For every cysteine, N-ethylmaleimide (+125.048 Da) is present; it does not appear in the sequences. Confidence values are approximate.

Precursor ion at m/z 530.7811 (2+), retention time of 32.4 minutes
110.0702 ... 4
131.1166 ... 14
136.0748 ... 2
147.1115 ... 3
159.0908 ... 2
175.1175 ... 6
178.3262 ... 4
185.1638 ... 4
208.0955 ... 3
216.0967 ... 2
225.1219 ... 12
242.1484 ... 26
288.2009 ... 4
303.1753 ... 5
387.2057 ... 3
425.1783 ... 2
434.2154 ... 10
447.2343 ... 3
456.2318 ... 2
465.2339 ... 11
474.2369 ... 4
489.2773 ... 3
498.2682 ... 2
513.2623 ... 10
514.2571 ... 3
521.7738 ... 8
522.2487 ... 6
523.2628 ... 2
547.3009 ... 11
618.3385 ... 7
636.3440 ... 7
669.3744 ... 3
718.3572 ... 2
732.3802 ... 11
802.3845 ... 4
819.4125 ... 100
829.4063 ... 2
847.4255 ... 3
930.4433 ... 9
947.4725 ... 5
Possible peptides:
1) LQSNALMQR	0.99
Cleavages seen: 8 of 8; Peptide ends: one end was not made by the enzyme
Interpreted peaks:
ion	m/z
y7	819.4125
b2	242.1484
b2-NH3	225.1219
y6	732.3802
y8-H2O++	465.2339
y4	547.3009
y3	434.2154
y8-NH3	930.4433
prec-H2O++	521.7738
y5	618.3385
y1	175.1175
y8	947.4725
y2	303.1753
y7-NH3	802.3845
y8++	474.2369
b5	514.2571
int QS	216.0967

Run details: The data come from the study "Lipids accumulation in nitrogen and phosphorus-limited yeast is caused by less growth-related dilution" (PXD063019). Organisms in this study: Yarrowia lipolytica and Rhodotorula toruloides. Recorded for this sample: strain: IFO0880; material: cells; method: label-free data-dependent acquisition, Orbitrap Fusion Lumos. The digest was prepared with trypsin. Peptide fragmentation: HCD.